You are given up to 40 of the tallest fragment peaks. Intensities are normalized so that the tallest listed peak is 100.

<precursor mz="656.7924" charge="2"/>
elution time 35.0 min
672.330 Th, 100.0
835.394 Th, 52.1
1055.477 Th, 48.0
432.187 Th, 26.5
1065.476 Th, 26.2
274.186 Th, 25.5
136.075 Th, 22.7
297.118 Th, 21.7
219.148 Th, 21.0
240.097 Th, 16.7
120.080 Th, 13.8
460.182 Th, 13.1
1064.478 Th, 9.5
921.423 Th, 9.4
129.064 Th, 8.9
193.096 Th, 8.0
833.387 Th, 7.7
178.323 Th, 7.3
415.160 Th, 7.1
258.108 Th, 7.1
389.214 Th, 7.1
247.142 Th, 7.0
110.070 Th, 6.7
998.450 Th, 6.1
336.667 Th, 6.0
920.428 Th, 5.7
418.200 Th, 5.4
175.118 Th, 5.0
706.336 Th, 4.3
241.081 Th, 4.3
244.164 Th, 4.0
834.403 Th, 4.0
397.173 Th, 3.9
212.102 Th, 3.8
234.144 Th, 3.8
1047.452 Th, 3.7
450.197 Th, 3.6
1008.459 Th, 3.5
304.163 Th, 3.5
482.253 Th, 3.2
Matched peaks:
  672.330 y6
  835.394 y7
  1055.477 y9
  274.186 y2
  136.075 immonium Y
  297.118 b3-H2O
  240.097 b2-H2O
  460.182 b4-H2O
  258.108 b2
  389.214 y3
  998.450 y8
  336.667 y6(2+)
  418.200 y7(2+)
  175.118 y1
  241.081 b2-NH3
Matches:
1) EQGYYPADDVR - 99%
Modifications: none; Mass error: -2.2 ppm

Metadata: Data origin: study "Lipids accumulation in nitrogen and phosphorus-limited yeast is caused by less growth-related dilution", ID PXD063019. The study covers Yarrowia lipolytica and Rhodotorula toruloides. Recorded for this sample: strain: IFO0880; material: cells; method: label-free data-dependent acquisition, Orbitrap Fusion Lumos. Digestion protease: trypsin. The technique used to fragment the peptides was HCD.